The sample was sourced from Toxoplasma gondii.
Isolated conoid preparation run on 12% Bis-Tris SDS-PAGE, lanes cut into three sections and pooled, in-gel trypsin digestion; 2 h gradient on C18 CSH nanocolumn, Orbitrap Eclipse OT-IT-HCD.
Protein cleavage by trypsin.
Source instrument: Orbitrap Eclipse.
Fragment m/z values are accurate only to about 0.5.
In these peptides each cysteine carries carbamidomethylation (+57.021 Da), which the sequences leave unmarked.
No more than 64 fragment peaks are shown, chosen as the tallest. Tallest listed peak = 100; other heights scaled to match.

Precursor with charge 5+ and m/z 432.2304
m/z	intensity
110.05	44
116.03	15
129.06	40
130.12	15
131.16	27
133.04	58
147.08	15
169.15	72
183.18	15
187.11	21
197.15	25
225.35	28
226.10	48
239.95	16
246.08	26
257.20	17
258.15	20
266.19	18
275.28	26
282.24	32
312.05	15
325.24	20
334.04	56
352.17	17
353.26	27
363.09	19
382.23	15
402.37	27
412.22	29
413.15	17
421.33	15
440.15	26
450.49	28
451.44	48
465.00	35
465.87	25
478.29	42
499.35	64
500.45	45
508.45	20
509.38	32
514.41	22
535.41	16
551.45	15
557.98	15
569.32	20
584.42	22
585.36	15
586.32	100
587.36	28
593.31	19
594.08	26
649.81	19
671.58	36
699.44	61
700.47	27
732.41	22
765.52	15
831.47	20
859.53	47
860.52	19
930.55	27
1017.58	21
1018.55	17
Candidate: LPVSGHPKPGAVSACLSSHQK - 99%
Calculated monoisotopic mass: 2156.1161 Da
Bonds covered: 10 of 20
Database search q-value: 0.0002
From protein: Uncharacterized protein (TGME49_320030, A0A125YRH1)
Position in protein: 570-590
Order not shown by the fragments: L1-K8, P9-V12
Ion assignments:
110.05	44	imm. H
116.03	15	?
129.06	40	?
130.12	15	?
131.16	27	?
133.04	58	?
147.08	15	y1
169.15	72	?
183.18	15	a2
187.11	21	?
197.15	25	?
225.35	28	?
226.10	48	?
239.95	16	?
246.08	26	?
257.20	17	y2-H2O
258.15	20	?
266.19	18	?
275.28	26	y2
282.24	32	a3
312.05	15	?
325.24	20	?
334.04	56	?
352.17	17	?
353.26	27	?
363.09	19	?
382.23	15	?
402.37	27	?
412.22	29	y3
413.15	17	?
421.33	15	?
440.15	26	?
450.49	28	?
451.44	48	?
465.00	35	?
465.87	25	?
478.29	42	?
499.35	64	y4
500.45	45	?
508.45	20	?
509.38	32	y9(2+)
514.41	22	?
535.41	16	?
551.45	15	?
557.98	15	?
569.32	20	y5-NH3
584.42	22	?
585.36	15	?
586.32	100	y5
587.36	28	y5+i
593.31	19	?
594.08	26	?
649.81	19	b14(2+) or y19(3+)
671.58	36	y13(2+)
699.44	61	y6
700.47	27	y6+i
732.41	22	?
765.52	15	?
831.47	20	?
859.53	47	y7
860.52	19	y7+i
930.55	27	y8
1017.58	21	y9
1018.55	17	y9+i